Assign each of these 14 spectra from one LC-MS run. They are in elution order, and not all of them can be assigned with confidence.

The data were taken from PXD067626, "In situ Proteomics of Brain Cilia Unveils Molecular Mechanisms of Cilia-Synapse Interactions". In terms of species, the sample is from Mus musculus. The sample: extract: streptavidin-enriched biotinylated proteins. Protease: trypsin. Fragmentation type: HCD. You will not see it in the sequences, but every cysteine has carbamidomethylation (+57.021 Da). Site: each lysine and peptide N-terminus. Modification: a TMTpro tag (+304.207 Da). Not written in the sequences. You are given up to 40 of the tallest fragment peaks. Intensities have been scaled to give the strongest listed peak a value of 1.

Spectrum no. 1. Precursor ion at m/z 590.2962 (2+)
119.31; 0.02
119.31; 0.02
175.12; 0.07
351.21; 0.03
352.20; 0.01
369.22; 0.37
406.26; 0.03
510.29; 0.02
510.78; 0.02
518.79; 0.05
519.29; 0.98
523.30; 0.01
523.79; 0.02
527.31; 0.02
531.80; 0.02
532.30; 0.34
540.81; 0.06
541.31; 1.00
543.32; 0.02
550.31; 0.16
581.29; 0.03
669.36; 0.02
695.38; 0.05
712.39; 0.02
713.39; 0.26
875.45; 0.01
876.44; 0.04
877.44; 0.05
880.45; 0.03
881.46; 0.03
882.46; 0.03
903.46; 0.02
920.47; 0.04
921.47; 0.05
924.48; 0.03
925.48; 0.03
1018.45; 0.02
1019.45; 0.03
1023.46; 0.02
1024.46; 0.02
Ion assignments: 175.12 -> y1+, 369.22 -> y3+, 406.26 -> b1+, 543.32 -> b2+, 351.21 -> y3-H2O+, 352.20 -> y3-NH3+, 713.39 -> b4-H3PO4+, 541.31 -> prec-H3PO4++, 581.29 -> prec-H2O++
Best match: THTS[Phospho]PPR, probability 90%
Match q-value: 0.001; Measured neutral mass: 1178.578 Da

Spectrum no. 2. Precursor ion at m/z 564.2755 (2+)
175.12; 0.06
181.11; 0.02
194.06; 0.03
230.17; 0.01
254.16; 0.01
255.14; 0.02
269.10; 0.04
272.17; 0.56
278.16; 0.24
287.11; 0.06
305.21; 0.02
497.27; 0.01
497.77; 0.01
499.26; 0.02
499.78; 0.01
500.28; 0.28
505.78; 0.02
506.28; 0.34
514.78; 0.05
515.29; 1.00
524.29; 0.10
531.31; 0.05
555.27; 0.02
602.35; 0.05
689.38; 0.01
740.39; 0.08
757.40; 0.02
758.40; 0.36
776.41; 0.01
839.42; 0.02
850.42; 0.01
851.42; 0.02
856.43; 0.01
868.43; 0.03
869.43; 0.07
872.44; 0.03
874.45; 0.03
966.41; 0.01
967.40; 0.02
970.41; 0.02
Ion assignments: 175.12 -> y1+, 272.17 -> y2+, 531.31 -> b2+, 602.35 -> b3+, 689.38 -> b4+, 254.16 -> y2-H2O+, 255.14 -> y2-NH3+, 499.26 -> y5-H3PO4+, 758.40 -> b5-H3PO4+, 515.29 -> prec-H3PO4++, 555.27 -> prec-H2O++, 305.21 -> intact tag
Best match: PEASS[Phospho]PR, probability 99%
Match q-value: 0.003; Measured neutral mass: 1126.536 Da

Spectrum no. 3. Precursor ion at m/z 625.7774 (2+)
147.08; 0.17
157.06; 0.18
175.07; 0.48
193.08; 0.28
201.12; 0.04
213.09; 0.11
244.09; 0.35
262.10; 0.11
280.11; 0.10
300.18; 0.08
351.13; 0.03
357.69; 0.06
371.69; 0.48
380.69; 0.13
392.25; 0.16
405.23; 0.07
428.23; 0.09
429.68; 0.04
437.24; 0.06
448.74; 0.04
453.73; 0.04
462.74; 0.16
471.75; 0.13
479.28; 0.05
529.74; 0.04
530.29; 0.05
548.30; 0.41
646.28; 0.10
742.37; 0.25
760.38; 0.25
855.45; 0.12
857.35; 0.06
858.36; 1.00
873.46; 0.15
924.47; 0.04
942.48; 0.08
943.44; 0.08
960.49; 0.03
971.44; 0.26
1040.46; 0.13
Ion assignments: 193.08 -> y2+, 280.11 -> y3+, 392.25 -> b1+, 479.28 -> b2+, 646.28 -> b3+, 858.36 -> b5+, 971.44 -> b6+, 175.07 -> y2-H2O+, 262.10 -> y3-H2O+, 548.30 -> b3-H3PO4+, 760.38 -> b5-H3PO4+, 873.46 -> b6-H3PO4+, 960.49 -> b7-H3PO4+, 1040.46 -> b7-H2O+, 201.12 -> internal LS, 213.09 -> internal PD
Best match: SSS[Phospho]PDLSSS, probability 99%
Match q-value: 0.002; Measured neutral mass: 1249.540 Da

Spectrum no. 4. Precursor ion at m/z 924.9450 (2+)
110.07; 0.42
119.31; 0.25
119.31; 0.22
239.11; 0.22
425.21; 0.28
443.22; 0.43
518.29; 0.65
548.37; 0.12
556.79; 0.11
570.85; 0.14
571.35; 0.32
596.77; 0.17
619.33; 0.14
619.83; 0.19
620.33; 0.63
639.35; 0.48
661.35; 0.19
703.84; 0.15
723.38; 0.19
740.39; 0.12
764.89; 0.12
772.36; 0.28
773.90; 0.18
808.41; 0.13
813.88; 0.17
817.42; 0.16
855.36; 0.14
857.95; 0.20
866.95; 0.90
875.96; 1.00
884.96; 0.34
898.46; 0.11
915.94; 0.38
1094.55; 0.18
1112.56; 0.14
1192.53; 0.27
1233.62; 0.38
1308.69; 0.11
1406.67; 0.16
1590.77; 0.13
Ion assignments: 443.22 -> y4+, 639.35 -> y6+, 740.39 -> y7+, 898.46 -> y9+, 1233.62 -> y12+, 1406.67 -> b11+, 703.84 -> b11++, 772.36 -> b12++, 425.21 -> y4-H2O+, 518.29 -> b3-H3PO4+, 1112.56 -> b9-H3PO4+, 1192.53 -> b9-H2O+, 556.79 -> b9-H3PO4++, 596.77 -> b9-H2O++, 1308.69 -> b11-H3PO4+, 723.38 -> b12-H3PO4++, 773.90 -> b13-H3PO4++, 813.88 -> b13-H2O++, 817.42 -> b14-H3PO4++, 875.96 -> prec-H3PO4++, 915.94 -> prec-H2O++, 239.11 -> internal TH, 110.07 -> imm. H
Best match: GSS[Phospho]PTHSATPVHTSV, probability 95%
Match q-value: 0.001; Measured neutral mass: 1847.875 Da

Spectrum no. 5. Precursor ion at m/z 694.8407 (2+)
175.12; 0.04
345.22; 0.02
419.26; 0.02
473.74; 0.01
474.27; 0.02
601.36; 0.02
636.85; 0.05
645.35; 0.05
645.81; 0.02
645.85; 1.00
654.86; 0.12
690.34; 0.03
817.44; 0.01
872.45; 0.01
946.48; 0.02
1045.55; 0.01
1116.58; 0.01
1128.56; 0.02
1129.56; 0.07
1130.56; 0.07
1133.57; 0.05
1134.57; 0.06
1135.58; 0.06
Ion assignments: 175.12 -> y1+, 345.22 -> y3+, 474.27 -> y4+, 690.34 -> y6+, 419.26 -> b1+, 872.45 -> y8-H3PO4+, 601.36 -> b3-H3PO4+, 817.44 -> b5-H3PO4+, 946.48 -> b6-H3PO4+, 1045.55 -> b7-H3PO4+, 1116.58 -> b8-H3PO4+, 645.85 -> prec-H3PO4++
Best match: NLS[Phospho]SEEVAR, probability 95%
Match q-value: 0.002; Measured neutral mass: 1387.667 Da

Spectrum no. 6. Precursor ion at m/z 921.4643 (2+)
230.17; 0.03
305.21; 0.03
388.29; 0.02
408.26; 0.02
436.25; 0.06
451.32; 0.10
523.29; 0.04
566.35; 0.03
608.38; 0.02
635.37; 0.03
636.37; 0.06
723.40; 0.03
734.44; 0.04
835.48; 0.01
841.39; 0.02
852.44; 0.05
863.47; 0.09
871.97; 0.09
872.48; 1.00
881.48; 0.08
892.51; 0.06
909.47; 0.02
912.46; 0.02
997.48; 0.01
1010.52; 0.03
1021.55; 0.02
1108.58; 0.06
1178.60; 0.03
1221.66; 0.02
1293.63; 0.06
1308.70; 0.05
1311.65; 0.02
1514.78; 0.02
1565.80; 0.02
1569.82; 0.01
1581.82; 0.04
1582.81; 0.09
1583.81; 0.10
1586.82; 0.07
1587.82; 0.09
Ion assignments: 451.32 -> y1+, 566.35 -> y2+, 436.25 -> b1+, 523.29 -> b2+, 636.37 -> b3+, 723.40 -> b4+, 852.44 -> b5+, 909.47 -> b6+, 1010.52 -> b7+, 635.37 -> y3-H3PO4+, 734.44 -> y4-H3PO4+, 835.48 -> y5-H3PO4+, 892.51 -> y6-H3PO4+, 1021.55 -> y7-H3PO4+, 1108.58 -> y8-H3PO4+, 1221.66 -> y9-H3PO4+, 1308.70 -> y10-H3PO4+, 1178.60 -> b9-H3PO4+, 1293.63 -> b10-H3PO4+, 408.26 -> a1+, 608.38 -> a3+, 872.48 -> prec-H3PO4++, 912.46 -> prec-H2O++, 305.21 -> intact tag
Best match: MSISEGTVS[Phospho]DK, probability 98%
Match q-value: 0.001; Measured neutral mass: 1840.914 Da

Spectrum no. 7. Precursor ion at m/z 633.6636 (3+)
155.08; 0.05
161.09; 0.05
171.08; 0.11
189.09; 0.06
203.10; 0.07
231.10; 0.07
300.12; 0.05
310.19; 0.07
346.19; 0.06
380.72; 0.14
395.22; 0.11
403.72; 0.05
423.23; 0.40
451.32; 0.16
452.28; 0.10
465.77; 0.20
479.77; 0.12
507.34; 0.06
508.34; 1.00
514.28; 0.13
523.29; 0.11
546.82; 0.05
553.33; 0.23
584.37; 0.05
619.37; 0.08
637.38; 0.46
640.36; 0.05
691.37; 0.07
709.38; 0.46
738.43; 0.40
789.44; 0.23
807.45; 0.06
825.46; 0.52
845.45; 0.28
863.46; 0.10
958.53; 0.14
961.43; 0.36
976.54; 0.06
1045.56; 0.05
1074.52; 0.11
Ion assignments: 451.32 -> y1+, 508.34 -> y2+, 637.38 -> y3+, 738.43 -> y4+, 825.46 -> y5+, 546.82 -> y8++, 452.28 -> b1+, 553.33 -> b2+, 640.36 -> b3+, 961.43 -> b6+, 1074.52 -> b7+, 619.37 -> y3-H2O+, 310.19 -> y3-H2O++, 807.45 -> y5-H2O+, 709.38 -> b4-H3PO4+, 863.46 -> b6-H3PO4+, 976.54 -> b7-H3PO4+, 155.08 -> internal PG, 161.09 -> internal TS-CO, 171.08 -> internal TS-H2O, 189.09 -> internal TS, 203.10 -> internal TE-CO, 231.10 -> internal TE
Best match: FTSS[Phospho]PGLSTEGK, probability 98%
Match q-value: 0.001; Measured neutral mass: 1897.969 Da

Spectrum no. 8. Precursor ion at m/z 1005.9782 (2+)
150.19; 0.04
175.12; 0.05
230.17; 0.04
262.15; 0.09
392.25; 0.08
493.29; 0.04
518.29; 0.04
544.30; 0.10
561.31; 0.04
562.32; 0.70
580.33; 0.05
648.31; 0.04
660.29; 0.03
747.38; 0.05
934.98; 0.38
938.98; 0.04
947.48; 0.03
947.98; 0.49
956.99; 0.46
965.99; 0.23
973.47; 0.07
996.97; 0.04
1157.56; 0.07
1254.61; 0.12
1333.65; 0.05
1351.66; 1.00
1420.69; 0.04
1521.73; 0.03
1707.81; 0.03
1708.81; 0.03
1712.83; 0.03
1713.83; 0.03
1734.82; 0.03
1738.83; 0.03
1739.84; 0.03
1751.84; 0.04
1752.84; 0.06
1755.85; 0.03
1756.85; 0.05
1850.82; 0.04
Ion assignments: none
Best match: no reliable match
Measured neutral mass: 2009.942 Da

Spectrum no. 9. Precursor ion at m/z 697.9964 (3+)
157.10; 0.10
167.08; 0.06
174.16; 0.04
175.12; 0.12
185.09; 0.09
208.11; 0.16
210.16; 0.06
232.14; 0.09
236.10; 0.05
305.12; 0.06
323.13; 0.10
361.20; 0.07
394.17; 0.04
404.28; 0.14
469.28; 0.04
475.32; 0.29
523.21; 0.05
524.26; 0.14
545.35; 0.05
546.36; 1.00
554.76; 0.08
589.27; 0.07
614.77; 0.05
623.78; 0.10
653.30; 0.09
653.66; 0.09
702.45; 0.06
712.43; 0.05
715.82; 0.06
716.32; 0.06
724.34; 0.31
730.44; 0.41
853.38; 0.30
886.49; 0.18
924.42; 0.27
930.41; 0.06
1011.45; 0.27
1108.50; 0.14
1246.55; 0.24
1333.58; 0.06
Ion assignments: 175.12 -> y1+, 361.20 -> y2+, 524.26 -> y3+, 653.30 -> y4+, 724.34 -> y5+, 853.38 -> y6+, 924.42 -> y7+, 1011.45 -> y8+, 1108.50 -> y9+, 554.76 -> y9++, 404.28 -> b1+, 475.32 -> b2+, 546.36 -> b3+, 730.44 -> b5+, 589.27 -> y10-H3PO4++, 712.43 -> b5-H2O+, 886.49 -> b7-H3PO4+, 702.45 -> a5+, 157.10 -> internal PS-CO, 167.08 -> internal PS-H2O, 185.09 -> internal PS
Best match: VAAPSSS[Phospho]PSAEAEYWR, probability 95%
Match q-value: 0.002; Measured neutral mass: 2090.967 Da

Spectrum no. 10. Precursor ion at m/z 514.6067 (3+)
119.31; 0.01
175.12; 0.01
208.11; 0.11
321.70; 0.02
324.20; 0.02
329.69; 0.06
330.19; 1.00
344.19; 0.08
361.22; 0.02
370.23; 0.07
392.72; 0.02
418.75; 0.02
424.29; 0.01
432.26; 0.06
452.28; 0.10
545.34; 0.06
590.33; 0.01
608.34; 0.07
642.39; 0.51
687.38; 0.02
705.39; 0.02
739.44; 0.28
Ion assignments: 175.12 -> y1+, 361.22 -> y3+, 432.26 -> y4+, 545.34 -> y5+, 642.39 -> y6+, 321.70 -> y6++, 739.44 -> y7+, 370.23 -> y7++, 418.75 -> y8++, 452.28 -> b1+, 344.19 -> y3-NH3+, 608.34 -> b3-H3PO4+, 705.39 -> b4-H3PO4+, 424.29 -> a1+
Best match: FSS[Phospho]PPPLAVSR, probability 80% or FS[Phospho]SPPPLAVSR, probability 20%
Measured neutral mass: 1540.798 Da

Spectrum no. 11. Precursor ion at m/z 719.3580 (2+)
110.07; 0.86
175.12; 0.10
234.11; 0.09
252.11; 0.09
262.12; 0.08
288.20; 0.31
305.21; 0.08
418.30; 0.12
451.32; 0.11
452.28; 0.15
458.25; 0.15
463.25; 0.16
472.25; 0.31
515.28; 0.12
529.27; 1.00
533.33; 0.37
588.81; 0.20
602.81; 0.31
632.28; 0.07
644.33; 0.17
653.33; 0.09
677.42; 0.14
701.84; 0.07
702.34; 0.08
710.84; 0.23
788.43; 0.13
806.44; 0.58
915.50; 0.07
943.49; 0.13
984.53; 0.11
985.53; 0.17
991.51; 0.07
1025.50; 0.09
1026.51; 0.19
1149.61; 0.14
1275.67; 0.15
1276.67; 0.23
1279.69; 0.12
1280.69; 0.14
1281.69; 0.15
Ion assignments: 234.11 -> y2+, 632.28 -> y5+, 418.30 -> b1+, 533.33 -> b2+, 806.44 -> b4+, 943.49 -> b5+, 472.25 -> b5++, 529.27 -> b6++, 602.81 -> b7++, 653.33 -> b8++, 788.43 -> b4-H2O+, 463.25 -> b5-H2O++, 644.33 -> b8-H2O++, 915.50 -> a5+, 710.84 -> prec-NH3++, 252.11 -> internal HN, 262.12 -> internal NF, 110.07 -> imm. H, 305.21 -> intact tag
Best match: LDWSHNFTN, probability 99%
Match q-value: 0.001; Measured neutral mass: 1436.701 Da

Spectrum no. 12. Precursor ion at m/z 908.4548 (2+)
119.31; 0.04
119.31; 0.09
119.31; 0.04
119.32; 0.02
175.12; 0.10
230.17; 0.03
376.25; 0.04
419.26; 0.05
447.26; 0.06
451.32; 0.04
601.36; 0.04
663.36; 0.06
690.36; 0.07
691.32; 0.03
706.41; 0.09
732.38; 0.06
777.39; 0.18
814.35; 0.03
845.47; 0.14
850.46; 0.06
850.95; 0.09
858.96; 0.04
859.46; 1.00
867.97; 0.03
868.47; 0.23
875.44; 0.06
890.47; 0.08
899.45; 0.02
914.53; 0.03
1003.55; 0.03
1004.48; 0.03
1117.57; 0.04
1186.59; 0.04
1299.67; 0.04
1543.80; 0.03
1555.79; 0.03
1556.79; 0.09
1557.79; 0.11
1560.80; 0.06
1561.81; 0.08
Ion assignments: 175.12 -> y1+, 691.32 -> y5+, 875.44 -> y7+, 1004.48 -> y8+, 1117.57 -> y9+, 419.26 -> b1+, 1186.59 -> y10-H3PO4+, 1299.67 -> y11-H3PO4+, 601.36 -> b3-H3PO4+, 914.53 -> b6-H3PO4+, 1543.80 -> b11-H3PO4+, 859.46 -> prec-H3PO4++, 899.45 -> prec-H2O++
Best match: NLS[Phospho]LEAIQLCDR, probability 99%
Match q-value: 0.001; Measured neutral mass: 1814.895 Da

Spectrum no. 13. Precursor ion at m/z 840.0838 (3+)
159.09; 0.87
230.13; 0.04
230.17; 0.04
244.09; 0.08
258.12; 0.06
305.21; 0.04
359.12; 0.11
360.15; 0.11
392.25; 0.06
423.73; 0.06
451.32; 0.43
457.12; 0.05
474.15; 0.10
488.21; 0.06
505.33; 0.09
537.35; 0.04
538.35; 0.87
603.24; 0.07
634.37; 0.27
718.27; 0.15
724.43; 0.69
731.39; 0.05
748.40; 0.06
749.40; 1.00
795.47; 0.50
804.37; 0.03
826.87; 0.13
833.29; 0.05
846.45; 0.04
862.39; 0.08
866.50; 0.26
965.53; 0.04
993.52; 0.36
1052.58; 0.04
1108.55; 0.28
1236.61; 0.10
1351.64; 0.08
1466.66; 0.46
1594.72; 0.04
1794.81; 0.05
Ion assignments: 451.32 -> y1+, 538.35 -> y2+, 724.43 -> y3+, 795.47 -> y4+, 866.50 -> y5+, 1052.58 -> y6+, 392.25 -> b1+, 505.33 -> b2+, 634.37 -> b3+, 749.40 -> b4+, 846.45 -> b5+, 993.52 -> b6+, 1108.55 -> b7+, 1236.61 -> b8+, 1351.64 -> b9+, 1466.66 -> b10+, 1794.81 -> b13+, 731.39 -> b4-H2O+, 965.53 -> a6+, 230.13 -> internal WA-CO, 244.09 -> internal DQ, 258.12 -> internal WA, 359.12 -> internal DQD, 360.15 -> internal DPF, 474.15 -> internal DQDD, 488.21 -> internal PFDQ, 603.24 -> internal PFDQD, 718.27 -> internal PFDQDD, 159.09 -> imm. W, 305.21 -> intact tag
Best match: SIEDPFDQDDWAAWSK, probability 99%
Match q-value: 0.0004; Measured neutral mass: 2517.230 Da

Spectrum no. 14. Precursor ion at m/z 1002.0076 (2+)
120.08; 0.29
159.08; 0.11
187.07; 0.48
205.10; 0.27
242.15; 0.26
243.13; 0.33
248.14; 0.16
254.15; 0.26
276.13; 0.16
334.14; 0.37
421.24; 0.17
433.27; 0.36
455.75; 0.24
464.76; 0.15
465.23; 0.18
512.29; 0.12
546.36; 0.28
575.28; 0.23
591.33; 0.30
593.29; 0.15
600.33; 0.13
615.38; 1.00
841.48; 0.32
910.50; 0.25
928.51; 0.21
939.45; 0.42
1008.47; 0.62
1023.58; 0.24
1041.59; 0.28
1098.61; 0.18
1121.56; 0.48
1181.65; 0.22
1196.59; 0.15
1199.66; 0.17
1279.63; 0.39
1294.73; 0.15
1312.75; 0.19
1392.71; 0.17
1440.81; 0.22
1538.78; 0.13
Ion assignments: 465.23 -> y4+, 593.29 -> y5+, 433.27 -> b1+, 546.36 -> b2+, 939.45 -> b5+, 1196.59 -> b8+, 1538.78 -> b11+, 243.13 -> y2-H2O+, 575.28 -> y5-H2O+, 615.38 -> b3-H3PO4+, 841.48 -> b5-H3PO4+, 928.51 -> b6-H3PO4+, 1008.47 -> b6-H2O+, 1041.59 -> b7-H3PO4+, 1121.56 -> b7-H2O+, 1098.61 -> b8-H3PO4+, 1199.66 -> b9-H3PO4+, 1279.63 -> b9-H2O+, 1312.75 -> b10-H3PO4+, 1392.71 -> b10-H2O+, 1440.81 -> b11-H3PO4+, 159.08 -> internal GT, 187.07 -> internal GE, 205.10 -> internal FG, 242.15 -> internal LQ, 248.14 -> internal QF-CO, 276.13 -> internal QF, 334.14 -> internal FGE, 120.08 -> imm. F
Best match: QLS[Phospho]PESLGTLQFGEL, probability 99%
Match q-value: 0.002; Measured neutral mass: 2002.001 Da